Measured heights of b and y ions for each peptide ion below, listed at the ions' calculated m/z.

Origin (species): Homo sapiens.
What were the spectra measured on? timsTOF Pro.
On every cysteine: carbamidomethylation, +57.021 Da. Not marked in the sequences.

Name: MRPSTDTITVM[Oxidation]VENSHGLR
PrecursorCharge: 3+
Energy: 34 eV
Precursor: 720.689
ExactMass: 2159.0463
|| MZ || height || assignment ||
|| 395.182 || 887 || b7++ ||
|| 456.238 || 892 || y8++ ||
|| 472.234 || 371 || b4 ||
|| 482.283 || 505 || y4 ||
|| 502.247 || 809 || b9++ ||
|| 529.756 || 706 || y9++ ||
|| 579.290 || 428 || y10++ ||
|| 629.814 || 526 || y11++ ||
|| 683.358 || 263 || y6 ||
|| 686.356 || 1000 || y12++ ||
|| 688.308 || 474 || b6 ||
|| 789.356 || 304 || b7 ||
|| 794.393 || 155 || y14++ ||
|| 812.401 || 768 || y7 ||
|| 902.440 || 412 || b8 ||
|| 911.469 || 371 || y8 ||
|| 1003.488 || 52 || b9 ||
|| 1058.505 || 438 || y9 ||
|| 1102.556 || 222 || b10 ||
|| 1157.573 || 361 || y10 ||
|| 1249.592 || 103 || b11 ||
|| 1348.660 || 526 || b12 ||

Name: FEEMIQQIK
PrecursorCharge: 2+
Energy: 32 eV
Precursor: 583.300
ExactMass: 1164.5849
|| MZ || height || assignment ||
|| 277.118 || 1000 || b2 ||
|| 388.255 || 669 || y3 ||
|| 406.161 || 327 || b3 ||
|| 516.314 || 218 || y4 ||
|| 537.201 || 387 || b4 ||
|| 629.398 || 544 || y5 ||
|| 760.439 || 444 || y6 ||
|| 889.481 || 557 || y7 ||
|| 1018.524 || 383 || y8 ||

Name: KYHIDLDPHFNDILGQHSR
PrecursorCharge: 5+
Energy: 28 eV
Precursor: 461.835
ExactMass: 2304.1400
|| MZ || height || assignment ||
|| 329.171 || 671 || b5++ ||
|| 399.210 || 743 || y3 ||
|| 527.268 || 389 || y4 ||
|| 542.309 || 461 || b4 ||
|| 584.290 || 1000 || y5 ||
|| 657.336 || 383 || b5 ||
|| 662.331 || 383 || y11++ ||
|| 697.374 || 563 || y6 ||
|| 770.420 || 509 || b6 ||
|| 810.458 || 281 || y7 ||
|| 885.446 || 150 || b7 ||
|| 925.485 || 395 || y8 ||
|| 1039.528 || 509 || y9 ||
|| 1186.596 || 646 || y10 ||

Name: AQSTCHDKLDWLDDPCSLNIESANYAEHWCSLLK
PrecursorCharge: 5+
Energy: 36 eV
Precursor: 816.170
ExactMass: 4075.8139
|| MZ || height || assignment ||
|| 460.313 || 132 || y4 ||
|| 521.243 || 495 || b9++ ||
|| 572.284 || 469 || y9++ ||
|| 620.344 || 358 || y5 ||
|| 653.816 || 558 || y10++ ||
|| 710.838 || 521 || y11++ ||
|| 728.338 || 1000 || b12++ ||
|| 746.356 || 558 || y12++ ||
|| 785.851 || 495 || b13++ ||
|| 789.872 || 490 || y13++ ||
|| 806.423 || 469 || y6 ||
|| 843.365 || 321 || b14++ ||
|| 854.393 || 511 || y14++ ||
|| 910.935 || 405 || y15++ ||
|| 928.394 || 163 || b8 ||
|| 943.482 || 184 || y7 ||
|| 967.957 || 579 || y16++ ||
|| 971.907 || 595 || b16++ ||
|| 1015.423 || 558 || b17++ ||
|| 1068.015 || 532 || y18++ ||
|| 1071.965 || 595 || b18++ ||
|| 1128.986 || 710 || b19++ ||
|| 1143.562 || 321 || y9 ||

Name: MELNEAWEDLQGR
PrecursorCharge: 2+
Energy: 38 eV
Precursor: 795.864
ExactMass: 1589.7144
|| MZ || height || assignment ||
|| 232.140 || 1000 || y2 ||
|| 261.090 || 682 || b2 ||
|| 473.283 || 860 || y4 ||
|| 588.310 || 561 || y5 ||
|| 617.260 || 664 || b5 ||
|| 688.297 || 664 || b6 ||
|| 717.353 || 869 || y6 ||
|| 903.432 || 972 || y7 ||
|| 974.469 || 935 || y8 ||
|| 1103.512 || 439 || y9 ||
|| 1217.555 || 402 || y10 ||
|| 1359.589 || 477 || b11 ||

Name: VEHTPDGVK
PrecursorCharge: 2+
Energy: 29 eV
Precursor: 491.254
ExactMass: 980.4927
|| MZ || height || assignment ||
|| 366.177 || 640 || b3 ||
|| 467.225 || 133 || b4 ||
|| 515.282 || 1000 || y5 ||
|| 616.330 || 987 || y6 ||
|| 679.305 || 793 || b6 ||
|| 736.326 || 307 || b7 ||
|| 753.389 || 400 || y7 ||

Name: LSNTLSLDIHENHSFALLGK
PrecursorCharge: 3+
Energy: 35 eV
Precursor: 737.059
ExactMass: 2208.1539
|| MZ || height || assignment ||
|| 315.166 || 516 || b3 ||
|| 416.214 || 797 || b4 ||
|| 430.302 || 726 || y4 ||
|| 529.298 || 183 || b5 ||
|| 558.296 || 765 || y10++ ||
|| 648.408 || 510 || y6 ||
|| 683.367 || 614 || y12++ ||
|| 735.440 || 621 || y7 ||
|| 740.881 || 621 || y13++ ||
|| 797.423 || 928 || y14++ ||
|| 840.939 || 1000 || y15++ ||
|| 844.441 || 641 || b8 ||
|| 890.437 || 412 || b16++ ||
|| 897.481 || 784 || y16++ ||
|| 946.979 || 477 || b17++ ||
|| 948.005 || 595 || y17++ ||
|| 986.542 || 366 || y9 ||
|| 1005.026 || 490 || y18++ ||
|| 1048.542 || 601 || y19++ ||
|| 1115.584 || 569 || y10 ||
|| 1252.643 || 379 || y11 ||

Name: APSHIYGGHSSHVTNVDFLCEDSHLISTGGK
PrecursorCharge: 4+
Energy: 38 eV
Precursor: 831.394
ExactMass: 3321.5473
|| MZ || height || assignment ||
|| 256.129 || 832 || b3 ||
|| 362.203 || 767 || y4 ||
|| 393.188 || 423 || b4 ||
|| 449.235 || 387 || y5 ||
|| 506.272 || 795 || b5 ||
|| 507.764 || 263 || y10++ ||
|| 562.320 || 701 || y6 ||
|| 616.284 || 788 || b12++ ||
|| 652.301 || 1000 || y12++ ||
|| 675.404 || 649 || y7 ||
|| 708.843 || 861 || y13++ ||
|| 716.342 || 489 || b14++ ||
|| 783.378 || 869 || b8 ||
|| 880.411 || 693 || b17++ ||
|| 996.970 || 927 || y18++ ||
|| 1007.469 || 474 || b10 ||
|| 1014.521 || 693 || y10 ||
|| 1046.504 || 817 || y19++ ||
|| 1094.501 || 401 || b11 ||
|| 1143.564 || 628 || y11 ||
|| 1212.537 || 555 || b22++ ||
|| 1231.560 || 285 || b12 ||
|| 1563.747 || 496 || y14 ||

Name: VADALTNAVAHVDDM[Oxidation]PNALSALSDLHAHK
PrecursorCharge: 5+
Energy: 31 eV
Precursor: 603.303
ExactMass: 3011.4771
|| MZ || height || assignment ||
|| 284.172 || 440 || y2 ||
|| 286.140 || 185 || b3 ||
|| 355.209 || 247 || y3 ||
|| 357.177 || 196 || b4 ||
|| 360.693 || 319 || y6++ ||
|| 404.209 || 212 || y7++ ||
|| 460.751 || 467 || y8++ ||
|| 470.261 || 657 || b5 ||
|| 492.268 || 306 || y4 ||
|| 496.270 || 483 || y9++ ||
|| 539.786 || 437 || y10++ ||
|| 571.309 || 220 || b6 ||
|| 596.328 || 206 || y11++ ||
|| 605.352 || 426 || y5 ||
|| 631.846 || 587 || y12++ ||
|| 639.328 || 164 || b13++ ||
|| 685.352 || 158 || b7 ||
|| 688.868 || 397 || y13++ ||
|| 696.841 || 335 || b14++ ||
|| 720.379 || 174 || y6 ||
|| 737.394 || 110 || y14++ ||
|| 756.389 || 198 || b8 ||
|| 807.411 || 1000 || y7 ||
|| 855.457 || 343 || b9 ||
|| 911.425 || 188 || b18++ ||
|| 920.495 || 534 || y8 ||
|| 925.939 || 247 || y17++ ||
|| 991.532 || 338 || y9 ||
|| 1063.553 || 107 || b11 ||
|| 1078.564 || 922 || y10 ||
|| 1079.521 || 241 || y20++ ||
|| 1162.621 || 153 || b12 ||
|| 1191.648 || 338 || y11 ||
|| 1204.574 || 145 || b24++ ||
|| 1221.595 || 110 || y23++ ||
|| 1262.685 || 75 || y12 ||
|| 1392.675 || 86 || b14 ||
|| 1539.711 || 75 || b15 ||

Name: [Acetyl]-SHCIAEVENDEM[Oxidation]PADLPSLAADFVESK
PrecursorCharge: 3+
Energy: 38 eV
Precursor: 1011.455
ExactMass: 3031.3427
|| MZ || height || assignment ||
|| 582.301 || 704 || y11++ ||
|| 599.246 || 861 || b10++ ||
|| 737.285 || 1000 || b12++ ||
|| 780.401 || 871 || y15++ ||
|| 795.388 || 833 || y7 ||
|| 866.425 || 824 || y8 ||
|| 878.843 || 954 || b15++ ||
|| 935.385 || 759 || b16++ ||
|| 979.509 || 676 || y9 ||
|| 1066.542 || 472 || y10 ||
|| 1083.970 || 722 || b19++ ||
|| 1163.594 || 871 || y11 ||
|| 1212.520 || 926 || b22++ ||
|| 1335.589 || 935 || b24++ ||
|| 1391.705 || 685 || y13 ||
|| 1473.562 || 500 || b12 ||
|| 1559.795 || 398 || y15 ||

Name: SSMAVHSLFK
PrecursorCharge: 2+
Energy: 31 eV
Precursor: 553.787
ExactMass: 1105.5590
|| MZ || height || assignment ||
|| 377.149 || 878 || b4 ||
|| 494.297 || 430 || y4 ||
|| 613.276 || 664 || b6 ||
|| 631.356 || 551 || y5 ||
|| 700.308 || 1000 || b7 ||
|| 730.425 || 981 || y6 ||
|| 801.462 || 766 || y7 ||
|| 813.392 || 187 || b8 ||
|| 932.502 || 365 || y8 ||